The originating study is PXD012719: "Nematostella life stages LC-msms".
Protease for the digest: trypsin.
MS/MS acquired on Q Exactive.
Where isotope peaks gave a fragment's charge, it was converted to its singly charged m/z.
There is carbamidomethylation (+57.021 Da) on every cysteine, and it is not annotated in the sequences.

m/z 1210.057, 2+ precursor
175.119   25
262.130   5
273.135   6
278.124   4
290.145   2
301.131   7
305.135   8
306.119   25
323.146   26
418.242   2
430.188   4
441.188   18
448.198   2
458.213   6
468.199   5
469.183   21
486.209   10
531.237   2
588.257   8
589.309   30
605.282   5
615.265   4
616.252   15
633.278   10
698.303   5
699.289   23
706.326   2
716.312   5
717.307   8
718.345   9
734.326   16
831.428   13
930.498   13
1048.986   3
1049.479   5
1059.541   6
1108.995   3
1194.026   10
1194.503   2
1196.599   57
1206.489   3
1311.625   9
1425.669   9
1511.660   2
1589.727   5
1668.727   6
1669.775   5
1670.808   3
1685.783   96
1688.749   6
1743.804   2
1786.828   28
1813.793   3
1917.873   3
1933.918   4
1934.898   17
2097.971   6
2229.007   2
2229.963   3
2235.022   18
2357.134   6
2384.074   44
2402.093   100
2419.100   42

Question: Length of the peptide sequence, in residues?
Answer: The peptide has 20 residues.

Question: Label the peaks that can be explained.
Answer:
175.12 y1 +R
290.15 y2 +D
418.24 y3 +K
589.31 y5 +GN
718.35 y6 +E
831.43 y7 +L
930.50 y8 +V
1059.54 y9 +E
1196.60 y10 +H
1311.63 y11 +D
1425.67 y12 +N
1685.78 y14 +PY
1786.83 y15 +T
1933.92 y16 +F
1048.99 y17^2 +Y
323.15 b3 +QGH
486.21 b4 +Y
633.28 b5 +F
734.33 b6 +T
1109.00 y18-17^2
305.14 b3-18
306.12 b3-17
468.20 b4-18
469.18 b4-17
615.27 b5-18
616.25 b5-17
716.31 b6-18
1206.49 b10-17
1813.79 b15-17
458.21 a4
605.28 a5
706.33 a6
2419.10 parent
273.14 internal HY-28
301.13 internal HY
448.20 internal HYF
1049.48 y17^2+i

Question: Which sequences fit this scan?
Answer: QGHYFTPYNDHEVLEGNKDR [very high]